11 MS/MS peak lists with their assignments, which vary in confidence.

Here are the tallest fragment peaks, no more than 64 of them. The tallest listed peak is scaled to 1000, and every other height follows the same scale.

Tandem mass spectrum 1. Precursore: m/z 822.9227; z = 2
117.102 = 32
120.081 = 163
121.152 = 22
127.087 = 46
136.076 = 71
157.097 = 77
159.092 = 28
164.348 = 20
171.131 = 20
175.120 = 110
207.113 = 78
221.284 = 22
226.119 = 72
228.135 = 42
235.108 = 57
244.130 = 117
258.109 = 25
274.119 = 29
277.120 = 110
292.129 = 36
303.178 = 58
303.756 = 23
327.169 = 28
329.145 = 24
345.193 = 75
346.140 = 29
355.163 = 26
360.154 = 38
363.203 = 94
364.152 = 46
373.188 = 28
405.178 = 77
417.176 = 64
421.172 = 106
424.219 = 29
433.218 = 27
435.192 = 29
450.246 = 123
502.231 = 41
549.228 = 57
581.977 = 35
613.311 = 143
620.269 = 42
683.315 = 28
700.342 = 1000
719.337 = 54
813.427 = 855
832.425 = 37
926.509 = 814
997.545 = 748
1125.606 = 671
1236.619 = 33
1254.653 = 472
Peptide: VGSFEQALISYFQR
How sure: firm
Competing matches: none
Calculated mass: 1643.8308 Da
Intensity explained: 89%
Taxon: Pseudomonas aeruginosa
Observed mass: 1643.831 Da
Residues whose order the peaks leave open: V1-G2
Explained peaks: y5+ 700.342, y6+ 813.427, y7+ 926.509, y8+ 997.545, y9+ 1125.606, y10+ 1254.653, immonium F 120.081, y4+ 613.311, y3+ 450.246, b3+ 244.130, FE internal 277.120, y1+ 175.120, GSFE internal 421.172, SF-CO internal 207.113, b2+ 157.097, FEQ internal 405.178, b3-H2O+ 226.119, immonium Y 136.076, y2+ 303.178, SF internal 235.108, b7+ 719.337, SFE internal 364.152, b5-H2O+ 502.231, b8+ 832.425, GSF internal 292.129, GSF-H2O internal 274.119, SFE-H2O internal 346.140, y5-NH3+ 683.315, b4-H2O+ 373.188, y3-NH3+ 433.218, EQ internal 258.109, EQA internal 329.145

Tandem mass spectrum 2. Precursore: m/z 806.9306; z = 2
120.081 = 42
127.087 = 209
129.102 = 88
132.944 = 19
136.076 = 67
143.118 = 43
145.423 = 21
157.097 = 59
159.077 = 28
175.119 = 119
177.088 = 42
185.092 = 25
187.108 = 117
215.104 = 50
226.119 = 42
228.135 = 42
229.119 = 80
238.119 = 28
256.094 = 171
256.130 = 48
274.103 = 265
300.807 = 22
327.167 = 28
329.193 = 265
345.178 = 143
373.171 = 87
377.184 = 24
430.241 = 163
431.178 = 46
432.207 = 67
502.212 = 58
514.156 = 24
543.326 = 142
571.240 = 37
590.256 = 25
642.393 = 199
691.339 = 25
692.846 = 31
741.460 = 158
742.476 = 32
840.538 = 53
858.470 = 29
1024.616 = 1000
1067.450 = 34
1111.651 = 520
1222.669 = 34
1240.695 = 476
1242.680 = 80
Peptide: ASDVESPSVVVLTPGR
How sure: firm
Competing matches: none
Calculated mass: 1611.8468 Da
Intensity explained: 81%
Observed mass: 1611.847 Da
Residues whose order the peaks leave open: A1-S2, P7-S8, P14-G15
Explained peaks: y10+ 1024.616, y11+ 1111.651, y12+ 1240.695, y3+ 329.193, b3+ 274.103, y6+ 642.393, b3-H2O+ 256.094, y4+ 430.241, y7+ 741.460, a4+ 345.178, y5+ 543.326, y1+ 175.119, SV internal 187.108, b4+ 373.171, VE internal 229.119, SP-CO internal 157.097, b5+ 502.212, y8+ 840.538, DV internal 215.104, TPG internal 256.130, SDVE internal 431.178, b6-H2O+ 571.240, y12-H2O+ 1222.669, TPG-H2O internal 238.119, b2+ 159.077, SP internal 185.092

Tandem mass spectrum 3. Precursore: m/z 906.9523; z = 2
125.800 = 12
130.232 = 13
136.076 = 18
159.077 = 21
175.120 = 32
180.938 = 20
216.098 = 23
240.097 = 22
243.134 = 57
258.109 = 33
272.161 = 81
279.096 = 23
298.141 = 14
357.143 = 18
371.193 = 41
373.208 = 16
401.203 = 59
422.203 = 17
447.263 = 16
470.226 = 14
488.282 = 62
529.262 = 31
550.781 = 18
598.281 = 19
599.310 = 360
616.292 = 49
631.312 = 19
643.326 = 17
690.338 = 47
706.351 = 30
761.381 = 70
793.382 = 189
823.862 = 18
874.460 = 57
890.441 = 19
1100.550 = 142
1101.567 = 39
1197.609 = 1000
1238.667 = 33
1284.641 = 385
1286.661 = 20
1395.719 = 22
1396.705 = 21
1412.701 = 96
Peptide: SALEQSPPELASDIAER
How sure: firm
Competing matches: none
Calculated mass: 1811.8901 Da
Intensity explained: 88%
Taxon: Pseudomonas aeruginosa
Observed mass: 1811.890 Da
Residues whose order the peaks leave open: S1-A2, P8-E9, S12-D13, I14-E16
Explained peaks: y11+ 1197.609, y12+ 1284.641, y11++ 599.310, b8-NH3+ 793.382, y10+ 1100.550, y13+ 1412.701, b3+ 272.161, y7+ 761.381, y4+ 488.282, b4+ 401.203, LE internal 243.134, y8+ 874.460, b6+ 616.292, y6+ 690.338, LEQ internal 371.193, EQ internal 258.109, y1+ 175.120, b5+ 529.262, QS internal 216.098, EQ-H2O internal 240.097, b2+ 159.077, b6-H2O+ 598.281, y10++ 550.781, a4+ 373.208

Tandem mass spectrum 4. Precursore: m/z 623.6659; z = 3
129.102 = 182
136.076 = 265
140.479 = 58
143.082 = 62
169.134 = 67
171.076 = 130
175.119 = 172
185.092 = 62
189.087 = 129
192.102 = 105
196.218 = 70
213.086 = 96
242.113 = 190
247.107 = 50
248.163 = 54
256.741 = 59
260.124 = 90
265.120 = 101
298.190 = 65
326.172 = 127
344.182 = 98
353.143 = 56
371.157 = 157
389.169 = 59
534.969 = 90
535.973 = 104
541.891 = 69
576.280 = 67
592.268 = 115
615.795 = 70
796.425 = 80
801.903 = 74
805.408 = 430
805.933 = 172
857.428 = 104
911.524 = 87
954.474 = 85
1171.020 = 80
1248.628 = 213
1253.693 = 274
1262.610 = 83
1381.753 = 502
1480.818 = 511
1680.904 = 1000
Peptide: STAEVQADRPAAALELAR
How sure: good
Competing matches: none
Calculated mass: 1867.9752 Da
Intensity explained: 51%
Observed mass: 1867.976 Da
Residues whose order the peaks leave open: S1-T2, A7-R9, P10-A17
Explained peaks: y16+ 1680.904, y14+ 1480.818, y13+ 1381.753, y12+ 1253.693, b3-H2O+ 242.113, y1+ 175.119, b4-H2O+ 371.157, b2-H2O+ 171.076, b2+ 189.087, b3+ 260.124, y9+ 911.524, y15-H2O++ 796.425, AA internal 143.082, b4+ 389.169

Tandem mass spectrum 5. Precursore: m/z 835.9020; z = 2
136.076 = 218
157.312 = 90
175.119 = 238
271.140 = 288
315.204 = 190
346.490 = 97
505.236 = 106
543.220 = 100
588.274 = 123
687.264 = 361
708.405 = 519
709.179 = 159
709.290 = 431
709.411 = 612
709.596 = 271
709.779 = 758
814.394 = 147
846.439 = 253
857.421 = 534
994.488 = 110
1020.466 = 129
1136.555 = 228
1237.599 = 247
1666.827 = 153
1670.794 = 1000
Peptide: AAQYTAAHPGEVC[+57.0215]PAK
How sure: good
Competing matches: none
Calculated mass: 1669.7882 Da
Intensity explained: 42%
Taxon: Pseudomonas aeruginosa
Observed mass: 1669.789 Da
Residues whose order the peaks leave open: A1-Q3, P9-C13, P14-K16
Explained peaks: parent+ 1670.794, y8+ 857.421, b3+ 271.140, y12+ 1237.599, y11+ 1136.555, immonium Y 136.076, y3+ 315.204, b8+ 814.394, b6-H2O+ 588.274, y9+ 994.488

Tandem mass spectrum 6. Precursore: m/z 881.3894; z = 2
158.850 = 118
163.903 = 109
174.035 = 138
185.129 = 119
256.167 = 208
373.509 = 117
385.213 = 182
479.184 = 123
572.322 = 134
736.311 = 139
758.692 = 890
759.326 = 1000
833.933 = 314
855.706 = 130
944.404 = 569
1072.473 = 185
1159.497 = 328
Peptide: LAAEAM[+15.9949]SQGQPDEGGER
How sure: good
Competing matches: none
Calculated mass: 1760.7635 Da
Intensity explained: 54%
Observed mass: 1760.764 Da
Residues whose order the peaks leave open: L1-A2, A5-M6, G9-Q10, P11-R17
Explained peaks: y7+ 759.326, y9+ 944.404, y11+ 1159.497, b3+ 256.167, y10+ 1072.473, b4+ 385.213, b2+ 185.129

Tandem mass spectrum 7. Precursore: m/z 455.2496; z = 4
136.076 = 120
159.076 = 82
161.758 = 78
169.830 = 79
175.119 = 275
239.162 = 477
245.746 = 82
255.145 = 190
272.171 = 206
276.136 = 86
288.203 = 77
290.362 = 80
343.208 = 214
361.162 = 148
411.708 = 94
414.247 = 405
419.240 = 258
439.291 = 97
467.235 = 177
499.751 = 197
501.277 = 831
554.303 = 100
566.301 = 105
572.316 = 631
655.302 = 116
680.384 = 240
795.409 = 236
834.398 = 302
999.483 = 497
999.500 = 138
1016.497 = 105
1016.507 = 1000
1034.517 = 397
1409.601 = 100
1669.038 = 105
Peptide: QGHHFNLVTLVASAAPR
How sure: firm
Competing matches: none
Calculated mass: 1816.9696 Da
Intensity explained: 60%
Observed mass: 1816.969 Da
Residues whose order the peaks leave open: Q1-N6, L10-V11
Explained peaks: b9-H2O+ 1016.507, y5+ 501.277, y6+ 572.316, y4+ 414.247, b9+ 1034.517, b7+ 834.398, y1+ 175.119, y3+ 343.208, y2+ 272.171, y2-NH3+ 255.145, b8++ 467.235, b6++ 361.162, y6-H2O+ 554.303, AS internal 159.076

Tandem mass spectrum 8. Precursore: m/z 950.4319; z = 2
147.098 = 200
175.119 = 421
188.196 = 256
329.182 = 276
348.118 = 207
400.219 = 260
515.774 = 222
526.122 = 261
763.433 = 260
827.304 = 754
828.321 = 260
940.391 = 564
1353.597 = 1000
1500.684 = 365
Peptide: SIQAFGEQVISEM[+15.9949]C[+57.0215]ER
How sure: good
Competing matches: none
Calculated mass: 1898.8502 Da
Intensity explained: 43%
Taxon: Pseudomonas aeruginosa
Observed mass: 1898.849 Da
Residues whose order the peaks leave open: S1-Q3, F5-V9, S11-E15
Explained peaks: y6+ 827.304, y7+ 940.391, y1+ 175.119, b3+ 329.182, b4+ 400.219

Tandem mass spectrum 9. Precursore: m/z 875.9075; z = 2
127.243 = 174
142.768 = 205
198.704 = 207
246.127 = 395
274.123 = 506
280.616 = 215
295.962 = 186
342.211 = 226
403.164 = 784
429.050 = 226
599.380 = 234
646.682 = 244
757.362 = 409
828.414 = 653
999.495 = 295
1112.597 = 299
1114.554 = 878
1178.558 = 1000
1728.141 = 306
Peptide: C[+57.0215]LEAVGVEM[+15.9949]TALNDGR
How sure: tentative
Competing matches: none
Observed mass: 1749.800 Da
Explained peaks: y11+ 1178.558, y11-CH4SO+ 1114.554, b3+ 403.164, b2+ 274.123, a2+ 246.127

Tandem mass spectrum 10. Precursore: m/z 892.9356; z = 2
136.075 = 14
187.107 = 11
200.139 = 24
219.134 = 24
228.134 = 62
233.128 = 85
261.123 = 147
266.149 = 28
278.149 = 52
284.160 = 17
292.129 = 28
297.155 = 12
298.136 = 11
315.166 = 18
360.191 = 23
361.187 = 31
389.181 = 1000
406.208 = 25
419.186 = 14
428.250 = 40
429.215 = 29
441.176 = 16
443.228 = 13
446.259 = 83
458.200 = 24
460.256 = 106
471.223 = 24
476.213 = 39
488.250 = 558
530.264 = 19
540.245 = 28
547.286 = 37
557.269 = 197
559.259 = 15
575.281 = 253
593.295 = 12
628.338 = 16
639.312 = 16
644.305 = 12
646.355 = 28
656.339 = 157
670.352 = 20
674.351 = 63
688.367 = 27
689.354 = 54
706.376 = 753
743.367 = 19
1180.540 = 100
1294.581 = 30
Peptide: YTLLNPQYTLNEC[+57.0215]R
How sure: tentative
Competing matches: none
Observed mass: 1783.857 Da
Explained peaks: y9+ 1180.540, y10+ 1294.581, b3-H2O+ 360.191, immonium Y 136.075

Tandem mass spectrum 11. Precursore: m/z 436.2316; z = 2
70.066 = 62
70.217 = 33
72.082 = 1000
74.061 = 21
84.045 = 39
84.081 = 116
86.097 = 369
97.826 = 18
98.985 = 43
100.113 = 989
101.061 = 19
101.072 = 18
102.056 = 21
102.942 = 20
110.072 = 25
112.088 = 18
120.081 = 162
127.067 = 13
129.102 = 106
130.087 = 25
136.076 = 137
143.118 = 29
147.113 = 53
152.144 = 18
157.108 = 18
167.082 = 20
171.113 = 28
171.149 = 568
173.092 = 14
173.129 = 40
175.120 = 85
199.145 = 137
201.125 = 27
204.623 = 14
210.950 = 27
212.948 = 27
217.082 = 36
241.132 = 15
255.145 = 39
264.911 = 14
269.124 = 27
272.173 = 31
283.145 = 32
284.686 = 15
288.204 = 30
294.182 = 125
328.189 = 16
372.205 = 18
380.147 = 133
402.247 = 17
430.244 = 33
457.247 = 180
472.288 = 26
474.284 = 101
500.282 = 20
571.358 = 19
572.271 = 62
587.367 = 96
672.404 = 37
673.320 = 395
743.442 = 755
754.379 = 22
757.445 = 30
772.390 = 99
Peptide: VVTDYFK
How sure: firm
Competing matches: none
Calculated mass: 870.4487 Da
Intensity explained: 51%
Taxon: Pseudomonas aeruginosa
Observed mass: 870.449 Da
Residues whose order the peaks leave open: none
Explained peaks: immonium V 72.082, a2+ 171.149, y5+ 673.320, y3+ 457.247, immonium F 120.081, b2+ 199.145, immonium Y 136.076, TDY internal 380.147, y2+ 294.182, immonium K-NH3 84.081, y1-H2O+ 129.102, y6+ 772.390, y4+ 572.271, y1+ 147.113, VT-CO internal 173.129, TD internal 217.082, VT internal 201.125, y1-NH3+ 130.087, y6-H2O+ 754.379, immonium T 74.061

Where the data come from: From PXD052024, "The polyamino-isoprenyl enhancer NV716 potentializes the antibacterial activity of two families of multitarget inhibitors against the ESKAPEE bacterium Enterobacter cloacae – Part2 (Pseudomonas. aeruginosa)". Species of origin: Pseudomonas aeruginosa BWHPSA046. Target proteins of the cyclophostin/cyclipostin analog inhibitor probe CyC32yne were captured from a total lysate of Pseudomonas aeruginosa PAO1 by click-chemistry activity-based protein profiling. Probe-treated lysate was compared with a DMSO control lysate by label-free proteomics. The digesting enzyme was trypsin. MS instrument: Q Exactive Plus. Multiply charged fragments may be listed at their singly charged m/z, since the data were charge-deconvoluted.